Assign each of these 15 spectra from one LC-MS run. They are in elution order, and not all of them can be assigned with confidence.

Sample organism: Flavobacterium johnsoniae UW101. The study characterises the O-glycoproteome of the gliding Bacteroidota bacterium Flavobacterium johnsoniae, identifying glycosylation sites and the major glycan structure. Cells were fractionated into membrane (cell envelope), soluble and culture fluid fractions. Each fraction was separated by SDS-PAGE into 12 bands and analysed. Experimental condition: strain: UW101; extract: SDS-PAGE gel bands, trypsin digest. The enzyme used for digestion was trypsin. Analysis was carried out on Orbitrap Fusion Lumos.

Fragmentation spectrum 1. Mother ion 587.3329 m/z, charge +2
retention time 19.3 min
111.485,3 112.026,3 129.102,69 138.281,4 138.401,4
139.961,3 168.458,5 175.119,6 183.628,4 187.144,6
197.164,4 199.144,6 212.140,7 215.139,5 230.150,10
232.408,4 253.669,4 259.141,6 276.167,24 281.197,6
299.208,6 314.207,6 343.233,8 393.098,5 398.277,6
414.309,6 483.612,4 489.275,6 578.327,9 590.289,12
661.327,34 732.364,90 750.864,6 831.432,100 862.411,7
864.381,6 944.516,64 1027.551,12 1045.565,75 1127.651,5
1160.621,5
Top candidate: KTIVAANAETR (99%)
Fragment ions:
y1 175.119
int TI-CO 187.144
b2-H2O 212.140
int TI 215.139
b2 230.150
y2-NH3 259.141
y2 276.167
int TIV 314.207
b3 343.233
precursor-H2O 2+ 578.327
y5 590.289
y6 661.327
y7 732.364
y8 831.432
y9 944.516
y10-H2O 1027.551
y10 1045.565

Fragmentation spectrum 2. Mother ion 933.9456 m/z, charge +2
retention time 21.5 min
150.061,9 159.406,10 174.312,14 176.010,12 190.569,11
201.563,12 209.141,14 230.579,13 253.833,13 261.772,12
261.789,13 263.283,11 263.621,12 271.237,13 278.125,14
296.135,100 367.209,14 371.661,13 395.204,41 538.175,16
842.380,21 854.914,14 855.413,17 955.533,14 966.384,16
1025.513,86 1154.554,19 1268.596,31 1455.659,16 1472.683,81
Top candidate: TGHVGFNEPGSHINSGTR (90%)
Fragment ions:
b3-H2O 278.125
b3 296.135
a4 367.209
b4 395.204
b8 842.380
y16 2+ 854.914
y16 2+ 13C 855.413
y10 1025.513
y11 1154.554
y12 1268.596
y14-NH3 1455.659
y14 1472.683

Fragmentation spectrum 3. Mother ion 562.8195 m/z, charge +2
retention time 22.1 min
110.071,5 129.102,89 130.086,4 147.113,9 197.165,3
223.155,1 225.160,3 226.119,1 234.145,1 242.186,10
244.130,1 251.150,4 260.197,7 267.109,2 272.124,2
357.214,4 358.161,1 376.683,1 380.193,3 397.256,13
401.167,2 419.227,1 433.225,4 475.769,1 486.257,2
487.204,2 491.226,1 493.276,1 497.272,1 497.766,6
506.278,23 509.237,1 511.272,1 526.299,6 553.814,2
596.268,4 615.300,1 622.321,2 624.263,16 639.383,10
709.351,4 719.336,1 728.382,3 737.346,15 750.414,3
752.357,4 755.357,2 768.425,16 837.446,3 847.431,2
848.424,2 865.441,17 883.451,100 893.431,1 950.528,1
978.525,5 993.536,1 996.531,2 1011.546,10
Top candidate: LKDELEHLK (99%)
Fragment ions:
imm. H 110.071
y1-H2O 129.102
y1-NH3 130.086
y1 147.113
int HL-CO 223.155
b2-NH3 225.160
b2 242.186
int KD 244.130
int HL 251.150
y2 260.197
int EH 267.109
b3 357.214
int DEL 358.161
int LEH 380.193
y3 397.256
b7 2+ 433.225
b4 486.257
int DELE 487.204
int LEHL 493.276
y8-H2O 2+ 497.272
y8-NH3 2+ 497.766
y8 2+ 506.278
int ELEH 509.237
y4 526.299
precursor-H2O 2+ 553.814
y5 639.383
b6 728.382
y6-H2O 750.414
y6 768.425
a7 837.446
b7-H2O 847.431
b7 865.441
y7 883.451
a8 950.528
b8 978.525
y8-H2O 993.536
y8 1011.546

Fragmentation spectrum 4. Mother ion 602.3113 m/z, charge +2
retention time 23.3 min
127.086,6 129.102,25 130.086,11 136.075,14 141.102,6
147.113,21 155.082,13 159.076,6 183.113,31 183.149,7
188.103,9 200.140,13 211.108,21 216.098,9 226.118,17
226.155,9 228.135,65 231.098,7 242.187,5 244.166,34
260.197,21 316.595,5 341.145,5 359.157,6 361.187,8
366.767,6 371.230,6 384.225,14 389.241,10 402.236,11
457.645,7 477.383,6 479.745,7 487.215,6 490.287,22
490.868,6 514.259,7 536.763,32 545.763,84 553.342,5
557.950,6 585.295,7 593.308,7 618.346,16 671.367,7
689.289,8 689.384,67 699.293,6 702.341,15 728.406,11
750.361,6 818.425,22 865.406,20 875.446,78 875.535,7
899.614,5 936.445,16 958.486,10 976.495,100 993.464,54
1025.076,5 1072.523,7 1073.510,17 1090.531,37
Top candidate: LNTGEAQTELK (90%)
Fragment ions:
y1-H2O 129.102
y1-NH3 130.086
y1 147.113
int TG 159.076
int NT-CO 188.103
a2 200.140
b2-NH3 211.108
int NT 216.098
b2 228.135
int TE 231.098
y2-H2O 242.187
y2 260.197
int QTE-H2O 341.145
int QTE 359.157
y3-H2O 371.230
y3 389.241
y9-H2O 2+ 479.745
y4 490.287
y10-H2O 2+ 536.763
precursor-H2O 2+ 593.308
y5 618.346
y6-H2O 671.367
y6 689.384
y7 818.425
y8 875.446
y9-H2O 958.486
y9 976.495
y10-H2O 1072.523
y10-NH3 1073.510
y10 1090.531
Probably mixed in: IPGAYNADGTPK (2+, m/z 602.30): y2 244.166, y4 402.236, y7 702.341, y8 865.406, y9 936.445, y10 993.464

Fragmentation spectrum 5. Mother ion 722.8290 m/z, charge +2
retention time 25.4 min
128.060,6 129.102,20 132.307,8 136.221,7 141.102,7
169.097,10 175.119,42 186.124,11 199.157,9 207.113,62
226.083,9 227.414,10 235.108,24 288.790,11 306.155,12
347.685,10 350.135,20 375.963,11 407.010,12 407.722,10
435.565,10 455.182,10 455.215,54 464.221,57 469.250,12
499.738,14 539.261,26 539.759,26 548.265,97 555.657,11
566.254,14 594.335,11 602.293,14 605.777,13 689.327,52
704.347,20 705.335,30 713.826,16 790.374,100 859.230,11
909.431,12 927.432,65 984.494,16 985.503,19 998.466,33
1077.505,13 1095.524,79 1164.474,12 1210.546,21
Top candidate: SFDPAHTSTYYR (99%)
Fragment ions:
int PA-CO 141.102
int PA 169.097
y1 175.119
a2 207.113
b2 235.108
int PAH 306.155
b3 350.135
y7-H2O 2+ 455.215
y7 2+ 464.221
y8 2+ 499.738
y9-H2O 2+ 539.261
y9-H2O 2+ 13C 539.759
y9 2+ 548.265
y4 602.293
y10 2+ 605.777
y5 689.327
precursor-H2O 2+ 713.826
y6 790.374
y7 927.432
y8 998.466
y9-H2O 1077.505
y9 1095.524
y10 1210.546

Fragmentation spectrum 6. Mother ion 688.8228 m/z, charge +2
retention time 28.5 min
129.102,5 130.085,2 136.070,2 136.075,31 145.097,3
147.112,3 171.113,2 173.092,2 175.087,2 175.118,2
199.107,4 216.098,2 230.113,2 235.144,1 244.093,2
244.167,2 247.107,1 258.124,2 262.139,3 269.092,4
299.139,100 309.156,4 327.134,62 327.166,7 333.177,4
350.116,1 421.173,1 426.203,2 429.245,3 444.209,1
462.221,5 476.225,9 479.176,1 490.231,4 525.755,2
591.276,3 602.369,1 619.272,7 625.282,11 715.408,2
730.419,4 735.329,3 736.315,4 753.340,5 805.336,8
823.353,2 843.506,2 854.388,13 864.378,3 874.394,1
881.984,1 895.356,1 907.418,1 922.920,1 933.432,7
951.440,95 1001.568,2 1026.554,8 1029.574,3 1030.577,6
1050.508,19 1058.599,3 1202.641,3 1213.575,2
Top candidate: YYVPTQYEADK (99%)
Fragment ions:
y1-H2O 129.102
y1-NH3 130.085
imm. Y 136.075
y1 147.112
int PT-CO 171.113
int PT 199.107
int TQ 230.113
y2 262.139
a2 299.139
int PTQ-H2O 309.156
b2 327.134
int PTQ 327.166
y3 333.177
int QYE 421.173
b3 426.203
y4-H2O 444.209
y4 462.221
y8 2+ 476.225
int YEAD 479.176
int PTQY 490.231
y9 2+ 525.755
int PTQYE 619.272
y5 625.282
b6-NH3 735.329
y6-NH3 736.315
y6 753.340
y7 854.388
y8-H2O 933.432
y8 951.440
y9 1050.508
y10 1213.575

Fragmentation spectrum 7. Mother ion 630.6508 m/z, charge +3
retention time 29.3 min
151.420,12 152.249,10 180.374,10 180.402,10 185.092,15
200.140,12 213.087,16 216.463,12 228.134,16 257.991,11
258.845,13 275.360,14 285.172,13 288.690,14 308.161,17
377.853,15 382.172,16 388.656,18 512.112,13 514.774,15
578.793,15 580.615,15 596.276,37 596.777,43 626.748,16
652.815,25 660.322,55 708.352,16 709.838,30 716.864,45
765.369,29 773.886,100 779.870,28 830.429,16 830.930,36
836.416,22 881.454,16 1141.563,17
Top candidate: ETINIYEERYEFRK (90%)
Fragment ions:
b2-H2O 213.087
y8 2+ 578.793
y9 2+ 660.322
y10-NH3 2+ 708.352
y10 2+ 716.864
y11-NH3 2+ 765.369
y11 2+ 773.886
y12 2+ 830.429

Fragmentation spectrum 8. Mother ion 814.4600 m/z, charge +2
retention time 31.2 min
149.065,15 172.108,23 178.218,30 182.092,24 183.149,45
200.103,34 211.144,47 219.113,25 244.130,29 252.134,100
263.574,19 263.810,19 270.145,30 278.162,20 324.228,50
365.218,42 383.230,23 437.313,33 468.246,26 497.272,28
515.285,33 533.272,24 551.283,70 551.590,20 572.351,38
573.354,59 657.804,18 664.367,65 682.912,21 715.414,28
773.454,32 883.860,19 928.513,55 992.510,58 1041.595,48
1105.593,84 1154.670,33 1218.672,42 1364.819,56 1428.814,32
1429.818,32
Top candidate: QAPIIIEAQEM(ox)LKK (90%)
Fragment ions:
a2 172.108
b2-H2O 182.092
b2 200.103
int PII 324.228
int PIII 437.313
y5 664.367
y8-CH4SO 928.513
y8 992.510
y9-CH4SO 1041.595
y9 1105.593
y10-CH4SO 1154.670
y10 1218.672
y12-CH4SO 1364.819
y12 1428.814
y12 13C 1429.818

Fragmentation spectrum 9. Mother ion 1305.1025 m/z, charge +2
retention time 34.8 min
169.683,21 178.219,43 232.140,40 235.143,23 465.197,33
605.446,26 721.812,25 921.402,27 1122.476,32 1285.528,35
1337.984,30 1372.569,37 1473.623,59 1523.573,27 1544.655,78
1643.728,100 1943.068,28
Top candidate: YVDSVTSTIVATSYSNGTTNNSDGR (90%)
Fragment ions:
y2 232.140
a2 235.143
b4 465.197
y9 921.402
y11 1122.476
y12 1285.528
y13 1372.569
y14 1473.623
y15 1544.655
y16 1643.728

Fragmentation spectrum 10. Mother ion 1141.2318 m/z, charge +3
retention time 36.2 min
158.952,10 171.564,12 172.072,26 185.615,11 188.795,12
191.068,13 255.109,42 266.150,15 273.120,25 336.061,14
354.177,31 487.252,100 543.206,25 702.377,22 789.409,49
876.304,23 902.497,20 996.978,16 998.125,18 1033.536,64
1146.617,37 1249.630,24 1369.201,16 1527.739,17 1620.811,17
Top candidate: GNTVENASIIHIQNEPSDNEILMLSSKPNEK (90%)
Fragment ions:
b2 172.072
b3-H2O 255.109
b3 273.120
b4-H2O 354.177
y4 487.252
int PSDNE 543.206
y6 702.377
y7 789.409
y8 902.497
y9 1033.536
y10 1146.617
b15 1620.811

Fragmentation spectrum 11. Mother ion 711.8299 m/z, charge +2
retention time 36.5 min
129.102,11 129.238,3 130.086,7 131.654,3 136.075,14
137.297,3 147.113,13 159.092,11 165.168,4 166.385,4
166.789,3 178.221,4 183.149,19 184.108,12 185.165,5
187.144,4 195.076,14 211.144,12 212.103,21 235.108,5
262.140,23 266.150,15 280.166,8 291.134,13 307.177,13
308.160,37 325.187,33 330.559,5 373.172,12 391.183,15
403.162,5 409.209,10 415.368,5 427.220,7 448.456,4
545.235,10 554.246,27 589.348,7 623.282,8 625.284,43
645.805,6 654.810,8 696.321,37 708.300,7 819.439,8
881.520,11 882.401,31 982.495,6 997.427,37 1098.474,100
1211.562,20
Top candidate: NPITDWAAYEDK (99%)
Fragment ions:
y1-H2O 129.102
y1-NH3 130.086
imm. Y 136.075
y1 147.113
imm. W 159.092
int PI-CO 183.149
a2 184.108
b2-NH3 195.076
int PI 211.144
b2 212.103
int AY 235.108
y2 262.140
b3-H2O 307.177
b3-NH3 308.160
b3 325.187
y3-H2O 373.172
y3 391.183
int TDW 403.162
b4-NH3 409.209
int PITD 427.220
y4 554.246
y5 625.284
y11-H2O 2+ 645.805
y11 2+ 654.810
y6 696.321
y7 882.401
y8 997.427
y9 1098.474
y10 1211.562

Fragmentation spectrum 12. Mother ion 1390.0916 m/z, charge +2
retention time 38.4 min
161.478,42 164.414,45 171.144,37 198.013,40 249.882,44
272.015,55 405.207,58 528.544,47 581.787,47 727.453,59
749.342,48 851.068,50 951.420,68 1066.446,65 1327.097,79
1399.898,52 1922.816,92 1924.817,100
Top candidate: GYQTIM(ox)M(ox)PGQYTYFDMAQSETER (60%)
Fragment ions:
y3 405.207
y6 749.342
y8 951.420
y9 1066.446
y16 1922.816

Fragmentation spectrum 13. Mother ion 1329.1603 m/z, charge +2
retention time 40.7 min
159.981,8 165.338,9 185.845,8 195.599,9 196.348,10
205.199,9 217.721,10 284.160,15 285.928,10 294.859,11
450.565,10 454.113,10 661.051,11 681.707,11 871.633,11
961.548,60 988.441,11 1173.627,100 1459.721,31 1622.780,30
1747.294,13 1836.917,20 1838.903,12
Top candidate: LSTAFDSVTLYGNDPDLRPDIYGK (60%)
Fragment ions:
b3-H2O 284.160
y8 961.548
y10 1173.627
y13 1459.721
y14 1622.780
y16 1836.917

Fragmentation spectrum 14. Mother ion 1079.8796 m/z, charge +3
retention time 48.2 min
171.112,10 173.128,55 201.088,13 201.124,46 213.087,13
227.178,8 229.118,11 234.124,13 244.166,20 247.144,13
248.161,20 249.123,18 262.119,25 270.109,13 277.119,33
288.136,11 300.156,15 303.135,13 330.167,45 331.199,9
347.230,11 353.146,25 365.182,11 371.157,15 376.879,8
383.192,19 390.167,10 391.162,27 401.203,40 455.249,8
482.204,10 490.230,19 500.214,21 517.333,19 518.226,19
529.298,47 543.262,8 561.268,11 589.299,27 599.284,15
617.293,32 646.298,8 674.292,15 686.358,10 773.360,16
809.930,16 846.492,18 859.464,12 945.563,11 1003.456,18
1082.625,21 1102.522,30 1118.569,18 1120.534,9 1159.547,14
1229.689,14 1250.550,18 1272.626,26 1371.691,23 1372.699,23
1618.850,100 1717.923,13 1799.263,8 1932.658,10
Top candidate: TVEAVNFELPDGTFVPEYFHVTEVGLVTK (90%)
Fragment ions:
a2 173.128
b2 201.124
y2 248.161
int PDG 270.109
int VEA 300.156
b3 330.167
y3 347.230
int PDGT 371.157
b4-H2O 383.192
int PEY 390.167
int NFE 391.162
b4 401.203
int VNFE 490.230
y5 517.333
int PDGTF 518.226
int PDGTFV 617.293
int PEYFH 674.292
int PEYFHV 773.360
y14 2+ 809.930
y8 846.492
y15 2+ 859.464
y9 945.563
y10 1082.625
y11 1229.689
y14 1618.850
y15 1717.923

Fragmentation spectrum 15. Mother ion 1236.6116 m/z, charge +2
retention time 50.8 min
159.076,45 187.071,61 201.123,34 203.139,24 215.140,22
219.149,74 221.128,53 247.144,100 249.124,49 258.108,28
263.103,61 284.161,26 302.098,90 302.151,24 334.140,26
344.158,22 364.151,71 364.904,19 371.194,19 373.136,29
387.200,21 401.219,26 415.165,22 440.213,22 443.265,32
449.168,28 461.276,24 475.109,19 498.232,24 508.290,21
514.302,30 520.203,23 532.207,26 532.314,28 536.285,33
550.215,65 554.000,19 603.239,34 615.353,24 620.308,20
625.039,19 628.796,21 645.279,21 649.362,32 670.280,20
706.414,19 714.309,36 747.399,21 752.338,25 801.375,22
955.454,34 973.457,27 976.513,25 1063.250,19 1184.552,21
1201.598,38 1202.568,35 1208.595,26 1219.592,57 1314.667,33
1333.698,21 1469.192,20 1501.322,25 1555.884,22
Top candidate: FVITATGGQTDQISTTVTFDADAI (90%)
Fragment ions:
y2 203.139
a2 219.149
b2 247.144
int ADA 258.108
int DAD 302.098
int FDA 334.140
int TGGQ 344.158
int TFD 364.151
y4-H2O 371.194
int DADA 373.136
b4-H2O 443.265
int FDAD 449.168
b4 461.276
b5-H2O 514.302
b5 532.314
b6-H2O 615.353
b8 747.399
y7 752.338
b10 976.513
b12-H2O 1201.598
b12-NH3 1202.568
b12 1219.592
b13-H2O 1314.667